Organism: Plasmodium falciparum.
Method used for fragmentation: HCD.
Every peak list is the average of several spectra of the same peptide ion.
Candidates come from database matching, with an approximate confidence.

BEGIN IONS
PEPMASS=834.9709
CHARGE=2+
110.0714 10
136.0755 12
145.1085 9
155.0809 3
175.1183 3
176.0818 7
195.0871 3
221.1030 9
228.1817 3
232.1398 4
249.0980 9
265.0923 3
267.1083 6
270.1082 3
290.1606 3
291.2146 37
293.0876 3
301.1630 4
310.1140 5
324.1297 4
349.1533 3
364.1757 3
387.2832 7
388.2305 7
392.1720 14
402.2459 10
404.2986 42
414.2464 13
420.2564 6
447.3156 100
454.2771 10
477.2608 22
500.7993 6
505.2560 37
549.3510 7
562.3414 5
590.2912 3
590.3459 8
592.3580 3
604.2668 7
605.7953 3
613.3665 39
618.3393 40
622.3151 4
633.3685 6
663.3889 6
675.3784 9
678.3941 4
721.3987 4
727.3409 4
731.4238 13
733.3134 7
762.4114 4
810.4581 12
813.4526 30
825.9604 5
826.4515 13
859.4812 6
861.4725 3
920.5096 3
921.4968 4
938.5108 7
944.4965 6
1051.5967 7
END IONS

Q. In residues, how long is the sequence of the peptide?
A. 11 residues in total.

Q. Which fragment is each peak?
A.
m/z 145.1085: tag ion
m/z 175.1183: y1
m/z 232.1398: b1
m/z 364.1757: a2
m/z 388.2305: int. DK(+144.10)
m/z 392.1720: b2
m/z 447.3156: y2
m/z 477.2608: a3
m/z 505.2560: b3
m/z 562.3414: y3
m/z 590.3459: a4
m/z 618.3393: b4
m/z 663.3889: y4
m/z 731.4238: b5
m/z 810.4581: y5
m/z 825.9604: p-18(2+)
m/z 826.4515: p-17(2+)
m/z 859.4812: b6
m/z 920.5096: y6-18
m/z 921.4968: y6-17
m/z 938.5108: y6
m/z 1051.5967: y7

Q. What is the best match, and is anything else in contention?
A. (+144.10)-SC(+57.02)LLLQFTDK(+144.10)R
Confidence: near certain, 99%
Close rivals: none found